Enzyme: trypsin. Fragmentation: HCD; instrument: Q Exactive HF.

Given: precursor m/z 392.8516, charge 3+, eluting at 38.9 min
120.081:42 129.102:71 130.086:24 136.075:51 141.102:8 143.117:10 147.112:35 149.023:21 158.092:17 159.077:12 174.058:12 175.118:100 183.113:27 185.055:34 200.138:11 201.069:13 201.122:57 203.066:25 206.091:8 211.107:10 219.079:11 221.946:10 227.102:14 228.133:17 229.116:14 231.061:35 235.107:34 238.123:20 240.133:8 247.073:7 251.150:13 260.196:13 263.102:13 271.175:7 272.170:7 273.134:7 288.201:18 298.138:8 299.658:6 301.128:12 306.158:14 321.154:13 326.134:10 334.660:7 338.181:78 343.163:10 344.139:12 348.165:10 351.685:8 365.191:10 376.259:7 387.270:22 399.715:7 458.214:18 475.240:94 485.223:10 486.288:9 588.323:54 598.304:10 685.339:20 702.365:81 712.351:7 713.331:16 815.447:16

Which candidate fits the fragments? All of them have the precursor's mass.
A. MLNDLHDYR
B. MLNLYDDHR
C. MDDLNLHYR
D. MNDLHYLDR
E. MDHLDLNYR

Final answer: C, MDDLNLHYR.

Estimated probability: 0.99
Ions assigned:
m/z 175.118: y(1)
m/z 475.240: y(3)
m/z 702.365: y(5)
m/z 338.181: y(2)
m/z 201.122: int(DL-CO)
m/z 588.323: y(4)
m/z 136.075: imm. Y
m/z 231.061: int(DD)
m/z 203.066: int(DD-CO)
m/z 238.123: y(3)++
m/z 685.339: y(5)-NH3
m/z 458.214: y(3)-NH3
m/z 158.092: y(1)-NH3
m/z 228.133: int(LN)
m/z 815.447: y(6)
m/z 229.116: int(DL)
m/z 251.150: int(LH)
m/z 321.154: y(2)-NH3
m/z 301.128: int(HY)
m/z 200.138: int(LN-CO)
m/z 219.079: a(2)
m/z 365.191: int(NLH)
m/z 351.685: y(5)++
m/z 399.715: y(6)-NH3++
m/z 273.134: int(HY-CO)
m/z 247.073: b(2)